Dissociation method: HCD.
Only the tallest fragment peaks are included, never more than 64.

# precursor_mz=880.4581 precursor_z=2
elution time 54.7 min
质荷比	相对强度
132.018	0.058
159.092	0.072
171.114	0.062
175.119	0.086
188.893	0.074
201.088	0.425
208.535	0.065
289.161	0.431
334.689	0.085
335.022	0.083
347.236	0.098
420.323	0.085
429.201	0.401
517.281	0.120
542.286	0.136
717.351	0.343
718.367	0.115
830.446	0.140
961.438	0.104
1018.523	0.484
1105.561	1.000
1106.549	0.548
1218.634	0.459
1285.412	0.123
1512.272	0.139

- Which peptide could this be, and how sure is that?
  {"AEIDLLSSTLAELN(deam)GGR": "almost certain"}

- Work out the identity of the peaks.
  175.119 y1 | 289.161 y3 | 517.281 y5 | 717.351 y7 | 830.446 y8 | 1018.523 y10 | 1105.561 y11 | 1218.634 y12 | 201.088 b2 | 429.201 b4 | 542.286 b5

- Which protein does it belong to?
  Thyroid receptor-interacting protein 6 (TRIP6, Q15654), residues 95 to 111.

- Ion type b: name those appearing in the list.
  b2, b4 and b5.